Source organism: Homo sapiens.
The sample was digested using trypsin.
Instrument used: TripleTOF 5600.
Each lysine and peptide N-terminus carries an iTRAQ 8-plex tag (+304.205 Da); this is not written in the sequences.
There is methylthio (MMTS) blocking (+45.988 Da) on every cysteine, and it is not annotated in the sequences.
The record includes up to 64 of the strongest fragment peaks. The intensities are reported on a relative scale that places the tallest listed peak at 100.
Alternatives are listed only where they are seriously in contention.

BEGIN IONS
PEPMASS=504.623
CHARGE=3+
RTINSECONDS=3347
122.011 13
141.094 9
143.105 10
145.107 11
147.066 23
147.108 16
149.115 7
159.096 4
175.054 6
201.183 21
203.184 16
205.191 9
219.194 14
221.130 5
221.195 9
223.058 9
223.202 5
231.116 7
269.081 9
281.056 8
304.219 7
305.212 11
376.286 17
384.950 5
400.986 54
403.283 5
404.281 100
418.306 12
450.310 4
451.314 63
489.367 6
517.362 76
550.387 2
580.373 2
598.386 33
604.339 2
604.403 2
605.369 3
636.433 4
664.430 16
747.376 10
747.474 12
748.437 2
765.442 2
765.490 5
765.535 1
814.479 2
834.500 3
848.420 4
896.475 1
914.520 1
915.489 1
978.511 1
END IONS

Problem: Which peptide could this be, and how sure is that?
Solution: {"VLFTCFK": "very strong"}

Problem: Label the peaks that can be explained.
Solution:
b_1: 404.281
b_2: 517.362
y_1: 451.314
y_2: 598.386
a_1: 376.286
b_3: 664.430
b_4-H2O: 747.474
tag ion: 305.212
y_3: 747.376
a_2: 489.367
b_4: 765.490
a_3: 636.433
y_4: 848.420
y_2-H2O: 580.373
b_5-H2O: 896.475

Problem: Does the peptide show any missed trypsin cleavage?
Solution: There are none.

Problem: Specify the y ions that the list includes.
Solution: y1, y2, y3 and y4.

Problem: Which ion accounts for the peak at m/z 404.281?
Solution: mz=404.281; ion=b_1; description=the first residue (V), charge 1+

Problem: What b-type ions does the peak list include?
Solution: b1, b2, b3 and b4.